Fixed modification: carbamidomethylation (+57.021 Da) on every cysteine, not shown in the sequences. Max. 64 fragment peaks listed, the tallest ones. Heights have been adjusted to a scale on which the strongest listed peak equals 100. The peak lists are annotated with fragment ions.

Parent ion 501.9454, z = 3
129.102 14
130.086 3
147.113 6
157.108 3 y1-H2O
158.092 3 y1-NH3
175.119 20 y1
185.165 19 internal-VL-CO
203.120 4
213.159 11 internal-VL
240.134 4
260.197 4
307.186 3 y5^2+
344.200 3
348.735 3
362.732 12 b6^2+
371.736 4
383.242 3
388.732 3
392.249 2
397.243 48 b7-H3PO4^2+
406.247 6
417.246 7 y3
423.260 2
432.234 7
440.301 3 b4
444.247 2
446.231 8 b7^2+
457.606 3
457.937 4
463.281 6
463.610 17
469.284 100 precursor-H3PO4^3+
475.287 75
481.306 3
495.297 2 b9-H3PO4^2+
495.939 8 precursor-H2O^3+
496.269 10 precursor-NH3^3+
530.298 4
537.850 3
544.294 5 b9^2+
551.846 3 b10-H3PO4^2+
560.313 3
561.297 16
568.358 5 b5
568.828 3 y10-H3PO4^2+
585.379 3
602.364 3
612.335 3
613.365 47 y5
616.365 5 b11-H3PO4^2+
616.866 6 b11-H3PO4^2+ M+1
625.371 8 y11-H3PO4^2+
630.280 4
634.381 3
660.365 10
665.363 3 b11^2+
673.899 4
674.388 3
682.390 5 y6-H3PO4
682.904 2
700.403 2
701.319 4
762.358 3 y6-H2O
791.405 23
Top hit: RLLGQRS[Phospho]PVLER
Confidence in the match: 99%
Modifications: phosphorylation on S7; Bond coverage: 6 of 11; Source protein: Synaptopodin (Synpo, Q8CC35); Protein positions: 529-540; Protein's organism: Mus musculus; Precursor neutral mass: 1502.814 Da

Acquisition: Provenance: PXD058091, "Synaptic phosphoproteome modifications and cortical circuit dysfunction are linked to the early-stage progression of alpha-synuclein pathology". The sample was obtained from Mus musculus. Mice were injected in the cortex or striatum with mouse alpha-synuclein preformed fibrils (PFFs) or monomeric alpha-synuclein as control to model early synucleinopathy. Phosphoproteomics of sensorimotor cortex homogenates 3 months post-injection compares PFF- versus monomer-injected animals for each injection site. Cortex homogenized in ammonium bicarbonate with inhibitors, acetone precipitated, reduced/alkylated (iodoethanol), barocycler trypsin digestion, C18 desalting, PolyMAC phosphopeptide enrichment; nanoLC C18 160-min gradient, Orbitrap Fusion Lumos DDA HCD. Sample conditions: strain: C57; material: sensorimotor cortex homogenate; treatment: alpha-synuclein preformed fibrils; time: 3 months post-injection; extract: phosphopeptide enrichment (PolyMAC). Cleavage enzyme: trypsin. The peptide ions were fragmented by HCD; the mass spectrometer was Orbitrap Fusion Lumos.